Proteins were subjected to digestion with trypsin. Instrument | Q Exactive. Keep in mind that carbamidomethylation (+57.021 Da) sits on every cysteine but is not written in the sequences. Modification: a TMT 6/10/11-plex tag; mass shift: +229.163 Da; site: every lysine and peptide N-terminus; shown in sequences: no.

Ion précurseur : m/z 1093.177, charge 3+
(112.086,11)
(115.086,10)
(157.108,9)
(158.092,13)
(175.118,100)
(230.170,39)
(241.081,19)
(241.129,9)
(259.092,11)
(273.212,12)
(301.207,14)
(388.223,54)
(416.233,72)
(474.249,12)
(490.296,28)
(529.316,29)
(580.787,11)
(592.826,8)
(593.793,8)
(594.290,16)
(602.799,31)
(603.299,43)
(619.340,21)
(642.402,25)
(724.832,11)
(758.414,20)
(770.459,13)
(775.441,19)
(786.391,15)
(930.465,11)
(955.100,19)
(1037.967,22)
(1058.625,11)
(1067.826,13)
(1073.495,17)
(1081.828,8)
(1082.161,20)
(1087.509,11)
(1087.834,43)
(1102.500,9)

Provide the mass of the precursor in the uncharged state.
Taking the proton mass 1.00728 off the m/z and then multiplying by 3 gives 3276.509 Da.

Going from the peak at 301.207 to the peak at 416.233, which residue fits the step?
The gap amounts to 115.026; the matching residue is aspartate (D) at residue mass 115.027.

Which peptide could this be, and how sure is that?
  ADLLQREEEEEEEEDQEGDRETTIR, probability 0.99

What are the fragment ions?
immonium R-17: 112.086
y1-18: 157.108
y1-17: 158.092
y1: 175.118
cleaved tag: 230.170
int(EE-18): 241.081
int(EE): 259.092
a1: 273.212
b1: 301.207
y6^2: 388.223
b2: 416.233
y8^2: 474.249
y4: 490.296
b3: 529.316
b8^2: 592.826
y10-18^2: 593.793
y10-17^2: 594.290
y10^2: 602.799
y10^2+i: 603.299
y5: 619.340
b4: 642.402
y12^2: 724.832
y6-17: 758.414
b5: 770.459
y6: 775.441
b11^2: 786.391
y8-17: 930.465
parent-17^3: 1087.509

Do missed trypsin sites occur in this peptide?
Yes, 2: after R6 and R20.

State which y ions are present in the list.
y1, y4, y5, y6, y8, y10 and y12.